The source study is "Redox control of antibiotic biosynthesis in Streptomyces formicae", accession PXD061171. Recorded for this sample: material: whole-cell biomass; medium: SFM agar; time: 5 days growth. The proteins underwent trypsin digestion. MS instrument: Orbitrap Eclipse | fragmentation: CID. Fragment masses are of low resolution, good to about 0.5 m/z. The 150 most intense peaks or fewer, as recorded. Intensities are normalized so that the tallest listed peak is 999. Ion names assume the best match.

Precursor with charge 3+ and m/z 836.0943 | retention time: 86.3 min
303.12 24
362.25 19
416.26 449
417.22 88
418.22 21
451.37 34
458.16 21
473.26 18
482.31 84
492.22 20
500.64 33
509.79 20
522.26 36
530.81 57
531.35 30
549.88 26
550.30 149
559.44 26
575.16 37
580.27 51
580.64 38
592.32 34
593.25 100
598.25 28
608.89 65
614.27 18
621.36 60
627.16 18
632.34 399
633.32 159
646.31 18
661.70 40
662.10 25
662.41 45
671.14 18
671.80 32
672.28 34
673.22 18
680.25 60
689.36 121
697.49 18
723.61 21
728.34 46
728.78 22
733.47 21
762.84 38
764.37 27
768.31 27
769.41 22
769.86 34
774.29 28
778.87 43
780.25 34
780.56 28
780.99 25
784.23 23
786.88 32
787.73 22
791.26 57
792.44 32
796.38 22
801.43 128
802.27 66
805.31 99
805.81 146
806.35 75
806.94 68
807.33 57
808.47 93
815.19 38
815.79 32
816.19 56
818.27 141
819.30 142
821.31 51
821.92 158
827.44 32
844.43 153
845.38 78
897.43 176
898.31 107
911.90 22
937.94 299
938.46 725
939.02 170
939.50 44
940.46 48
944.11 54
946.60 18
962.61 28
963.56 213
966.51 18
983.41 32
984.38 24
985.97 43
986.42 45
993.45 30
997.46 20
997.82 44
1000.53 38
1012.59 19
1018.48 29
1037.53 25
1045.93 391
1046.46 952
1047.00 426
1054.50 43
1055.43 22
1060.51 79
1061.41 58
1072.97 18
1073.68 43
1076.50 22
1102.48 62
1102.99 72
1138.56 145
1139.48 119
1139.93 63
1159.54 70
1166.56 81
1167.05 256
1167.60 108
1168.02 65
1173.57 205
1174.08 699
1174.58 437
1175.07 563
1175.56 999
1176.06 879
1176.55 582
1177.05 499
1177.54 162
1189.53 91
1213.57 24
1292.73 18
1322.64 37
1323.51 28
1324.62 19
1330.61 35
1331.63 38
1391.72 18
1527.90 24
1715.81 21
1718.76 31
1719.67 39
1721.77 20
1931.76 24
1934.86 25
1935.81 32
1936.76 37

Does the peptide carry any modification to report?
Yes, the following: a TMTpro tag on the N-terminus and carbamidomethylation on C2.

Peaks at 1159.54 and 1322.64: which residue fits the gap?
Gap of 163.10 observed, consistent with residue mass 163.06 for tyrosine (Y).

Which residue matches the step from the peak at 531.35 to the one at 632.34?
The gap amounts to 100.99; the matching residue is threonine (T) at residue mass 101.05.

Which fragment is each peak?
1046.46  b15++
938.46  b13++
416.26  y4
632.34  y6
1167.05  b18++
897.43  b5
633.32  y6 isotope
844.43  y8
805.81  y14++
1138.56  b17++
1167.60  y11-NH3
898.31  b5 isotope
593.25  a3 or y11++
417.22  y4 isotope
1060.51  b6
845.38  y8 isotope
1159.54  b7
621.36  b3
1061.41  b6 isotope
1000.53  y9
1322.64  b8
522.26  b2
531.35  y5
1323.51  b8 isotope
768.31  b4
303.12  y3
362.25  b1

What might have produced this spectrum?
[TMTpro]-GC[Carbamidomethyl]VFEYVYLARPDTDIAGR
How sure: 0.99
Also possible: none close

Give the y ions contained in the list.
y3, y4, y5, y6, y8, y9 and y14.

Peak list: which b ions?
b1, b2, b3, b4, b5, b6, b7, b8, b13, b15, b17 and b18.

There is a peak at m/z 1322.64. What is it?
m/z 1322.64 is identified as b8, representing the first 8 residues (GCVFEYVY), charge 1+.

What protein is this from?
Amidophosphoribosyltransferase (purF, A0A291QBS5), residues 322 to 340.